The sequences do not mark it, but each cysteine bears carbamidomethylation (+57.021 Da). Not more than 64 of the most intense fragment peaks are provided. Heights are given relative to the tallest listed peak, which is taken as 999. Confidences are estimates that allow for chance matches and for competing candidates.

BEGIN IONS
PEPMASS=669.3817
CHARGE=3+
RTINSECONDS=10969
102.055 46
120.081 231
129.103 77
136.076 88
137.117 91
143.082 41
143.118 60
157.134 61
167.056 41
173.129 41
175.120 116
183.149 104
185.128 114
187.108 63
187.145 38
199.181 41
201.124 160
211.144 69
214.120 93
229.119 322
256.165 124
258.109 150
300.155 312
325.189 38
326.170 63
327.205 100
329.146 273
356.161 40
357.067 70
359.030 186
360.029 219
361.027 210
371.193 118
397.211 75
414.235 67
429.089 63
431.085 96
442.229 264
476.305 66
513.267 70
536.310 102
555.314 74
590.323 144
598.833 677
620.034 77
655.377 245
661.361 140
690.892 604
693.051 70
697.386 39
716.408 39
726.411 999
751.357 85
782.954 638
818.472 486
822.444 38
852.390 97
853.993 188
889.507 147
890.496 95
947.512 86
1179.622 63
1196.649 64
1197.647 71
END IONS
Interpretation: LDAAALAALPPLLDAVCRR, 99%
Modified residues: only the fixed ones
Chemical formula: C88H152N26O25S
Monoisotopic mass: 2005.1143 Da
Error: +4.5 ppm
Explained intensity: 73%
Bonds covered: 11 of 18
Protein match: Cardiotrophin-1 (CTF1, Q16619)
Residues: 89-107
Neutral mass: 2005.123 Da
Residues the ladder does not order: L1-D2, P10-D14, V16-R18
Labelled peaks:
AA internal: 143.082
AL-CO internal: 157.134
y1+: 175.120
LP-CO internal: 183.149
AL internal: 185.128
a2+: 201.124
LP internal: 211.144
AAA internal: 214.120
b2+: 229.119
AAL internal: 256.165
DAA internal: 258.109
b3+: 300.155
AAAL internal: 327.205
DAAA internal: 329.146
b4+: 371.193
a5+: 414.235
b5+: 442.229
PPLLD internal: 536.310
b6+: 555.314
y4+: 590.323
y10++: 598.833
y11++: 655.377
y5+: 661.361
y12++: 690.892
b8+: 697.386
y13++: 726.411
y14++: 782.954
y15++: 818.472
y16++: 853.993
y17++: 889.507
y10-NH3+: 1179.622
y10+: 1196.649
y10+ isotope: 1197.647

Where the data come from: Organism(s): Homo sapiens. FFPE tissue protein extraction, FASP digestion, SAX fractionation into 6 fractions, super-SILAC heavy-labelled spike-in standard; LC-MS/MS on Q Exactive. Experimental condition: material: prostate tissue, FFPE radical prostatectomy; extract: whole cell protein extract, FASP digest; method: super-SILAC spike-in, SAX fractionation, Q Exactive. Proteins were cut into peptides with trypsin. Fragmentation mode: HCD.